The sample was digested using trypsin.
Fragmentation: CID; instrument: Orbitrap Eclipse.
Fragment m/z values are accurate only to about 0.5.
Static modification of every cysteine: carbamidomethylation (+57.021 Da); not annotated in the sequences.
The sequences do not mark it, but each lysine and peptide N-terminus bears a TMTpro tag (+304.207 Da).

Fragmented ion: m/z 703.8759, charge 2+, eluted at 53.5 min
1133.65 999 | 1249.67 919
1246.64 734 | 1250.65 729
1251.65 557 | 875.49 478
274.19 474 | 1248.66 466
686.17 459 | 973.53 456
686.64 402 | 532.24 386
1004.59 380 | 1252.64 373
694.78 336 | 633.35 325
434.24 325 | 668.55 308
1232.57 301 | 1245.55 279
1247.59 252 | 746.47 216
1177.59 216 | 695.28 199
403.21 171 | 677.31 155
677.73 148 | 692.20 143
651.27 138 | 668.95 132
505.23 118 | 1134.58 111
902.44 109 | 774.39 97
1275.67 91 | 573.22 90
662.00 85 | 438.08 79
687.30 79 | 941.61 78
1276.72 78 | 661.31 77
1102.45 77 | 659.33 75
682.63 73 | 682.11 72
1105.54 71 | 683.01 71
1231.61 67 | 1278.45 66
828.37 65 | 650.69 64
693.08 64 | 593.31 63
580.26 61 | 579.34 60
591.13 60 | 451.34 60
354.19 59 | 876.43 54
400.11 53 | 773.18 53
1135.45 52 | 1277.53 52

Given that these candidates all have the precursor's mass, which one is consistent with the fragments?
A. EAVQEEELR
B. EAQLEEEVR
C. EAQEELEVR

B

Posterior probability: 99%
Peak annotations:
274.19: y2
403.21: y3
434.24: b1
505.23: b2
532.24: y4
633.35: b3
661.31: y5
694.78: precursor-H2O^2
746.47: b4
774.39: y6
875.49: b5
876.43: b5 13C
902.44: y7
973.53: y8
1004.59: b6
1105.54: a7
1133.65: b7
1134.58: b7 13C
1232.57: b8